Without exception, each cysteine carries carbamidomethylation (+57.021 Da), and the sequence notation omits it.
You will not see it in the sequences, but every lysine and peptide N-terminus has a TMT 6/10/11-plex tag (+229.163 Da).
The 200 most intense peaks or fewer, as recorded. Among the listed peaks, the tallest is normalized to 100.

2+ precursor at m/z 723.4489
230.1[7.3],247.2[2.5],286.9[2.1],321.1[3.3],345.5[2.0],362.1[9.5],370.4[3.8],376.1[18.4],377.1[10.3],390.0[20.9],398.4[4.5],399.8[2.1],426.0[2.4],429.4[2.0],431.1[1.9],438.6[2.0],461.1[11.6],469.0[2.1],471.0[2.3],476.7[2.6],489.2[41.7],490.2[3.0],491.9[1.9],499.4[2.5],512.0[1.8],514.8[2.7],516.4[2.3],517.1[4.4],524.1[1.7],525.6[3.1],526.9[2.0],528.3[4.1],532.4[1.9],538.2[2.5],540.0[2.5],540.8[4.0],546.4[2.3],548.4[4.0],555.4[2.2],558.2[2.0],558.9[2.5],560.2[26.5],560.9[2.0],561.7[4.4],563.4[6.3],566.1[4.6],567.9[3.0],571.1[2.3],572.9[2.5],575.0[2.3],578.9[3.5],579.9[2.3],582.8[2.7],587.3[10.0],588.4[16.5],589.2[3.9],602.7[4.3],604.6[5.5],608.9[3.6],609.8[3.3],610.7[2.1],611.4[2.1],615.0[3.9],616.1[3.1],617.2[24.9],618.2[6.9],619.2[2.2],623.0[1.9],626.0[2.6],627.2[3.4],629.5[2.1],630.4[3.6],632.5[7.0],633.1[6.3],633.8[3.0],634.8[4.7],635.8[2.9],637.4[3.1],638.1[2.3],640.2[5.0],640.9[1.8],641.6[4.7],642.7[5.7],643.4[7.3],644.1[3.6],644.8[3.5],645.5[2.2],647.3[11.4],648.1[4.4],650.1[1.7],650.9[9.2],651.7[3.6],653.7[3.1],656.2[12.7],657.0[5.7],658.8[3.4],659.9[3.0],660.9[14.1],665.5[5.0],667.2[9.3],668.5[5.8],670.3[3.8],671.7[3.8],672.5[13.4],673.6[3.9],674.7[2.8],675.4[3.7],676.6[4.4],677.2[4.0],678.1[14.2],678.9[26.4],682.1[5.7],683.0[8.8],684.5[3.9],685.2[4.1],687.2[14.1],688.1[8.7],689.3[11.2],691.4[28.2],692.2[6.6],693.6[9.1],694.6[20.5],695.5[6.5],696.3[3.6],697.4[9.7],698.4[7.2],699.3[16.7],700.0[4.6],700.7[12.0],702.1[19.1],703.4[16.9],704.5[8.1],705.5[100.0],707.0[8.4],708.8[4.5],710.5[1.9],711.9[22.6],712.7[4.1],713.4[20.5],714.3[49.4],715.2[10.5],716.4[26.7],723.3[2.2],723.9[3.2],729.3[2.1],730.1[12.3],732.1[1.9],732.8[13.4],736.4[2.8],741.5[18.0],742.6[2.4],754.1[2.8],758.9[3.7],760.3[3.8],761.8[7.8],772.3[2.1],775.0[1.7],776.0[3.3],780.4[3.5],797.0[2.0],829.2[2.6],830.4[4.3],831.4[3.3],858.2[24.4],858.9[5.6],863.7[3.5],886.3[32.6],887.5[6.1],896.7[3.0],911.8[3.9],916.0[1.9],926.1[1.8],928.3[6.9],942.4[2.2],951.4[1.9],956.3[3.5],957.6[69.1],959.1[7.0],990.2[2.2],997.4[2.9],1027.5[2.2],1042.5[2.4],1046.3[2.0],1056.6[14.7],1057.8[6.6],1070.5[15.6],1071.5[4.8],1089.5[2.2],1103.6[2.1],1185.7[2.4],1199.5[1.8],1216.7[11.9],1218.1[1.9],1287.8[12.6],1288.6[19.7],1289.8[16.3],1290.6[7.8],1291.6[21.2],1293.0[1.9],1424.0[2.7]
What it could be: {"CVAGIQVLK": 0.99}
PTMs: only the fixed ones
Molecular formula: C59[13C]8H118N14[15N]2O16S
Theoretical neutral mass: 1444.8842 Da
Error: -0.6 ppm
Cleavages seen: 7 of 8
Species: Saccharomyces cerevisiae
Observed mass: 1444.883 Da
Order not fixed by the main ion series: V7-L8
Labelled peaks:
376.1,y1
588.4,y3
716.4,y4
886.3,y6
957.6,y7
1056.6,y8
390.0,b1
560.2,b3
617.2,b4
730.1,b5
858.2,b6
1070.5,b8
699.3,y4-NH3
362.1,a1
461.1,a2
489.2,y2 or b2
714.3,parent-H2O++
618.2,b4 isotope
887.5,y6 isotope
1057.8,y8 isotope
1071.5,b8 isotope

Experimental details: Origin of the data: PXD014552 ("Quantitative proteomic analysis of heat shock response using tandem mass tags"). The sample was taken from Saccharomyces cerevisiae. Conditions of this sample: run type: fraction series; method: TMT 2-plex, multinotch SPS-MS3, Orbitrap Fusion; fraction: fraction 4. Expect fragment mass errors of up to 0.5 m/z.